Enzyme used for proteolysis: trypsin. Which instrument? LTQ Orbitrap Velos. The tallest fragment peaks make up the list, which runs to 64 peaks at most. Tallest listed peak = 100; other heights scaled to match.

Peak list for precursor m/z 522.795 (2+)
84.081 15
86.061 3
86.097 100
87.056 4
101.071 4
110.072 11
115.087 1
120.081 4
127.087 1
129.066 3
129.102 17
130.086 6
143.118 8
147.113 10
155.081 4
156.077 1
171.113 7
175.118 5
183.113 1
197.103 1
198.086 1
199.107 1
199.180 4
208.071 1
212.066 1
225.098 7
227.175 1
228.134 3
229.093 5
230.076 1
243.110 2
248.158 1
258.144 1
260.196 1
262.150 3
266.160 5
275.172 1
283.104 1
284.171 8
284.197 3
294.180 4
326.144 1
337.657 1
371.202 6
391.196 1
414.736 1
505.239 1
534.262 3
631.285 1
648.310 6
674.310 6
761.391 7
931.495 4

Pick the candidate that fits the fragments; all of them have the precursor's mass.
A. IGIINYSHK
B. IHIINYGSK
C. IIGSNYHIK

A
b and y ions that find a matching peak: 9 for A, 2 for B and 6 for C.

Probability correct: 0.99
Peak annotations: y1 147.113, y2 284.171, y3 371.202, y4 534.262, y5 648.310, y6 761.391, y8 931.495, b2 171.113, b3 284.197, y1-H2O 129.102, y1-NH3 130.086, y2-H2O 266.160, y5-NH3 631.285, a2 143.118, internal-SH-CO 197.103, internal-II-CO 199.180, internal-SH 225.098, internal-II 227.175, internal-IN 228.134, internal-INY 391.196, immonium K-NH3 84.081, immonium L/I 86.097, immonium N 87.056, immonium H 110.072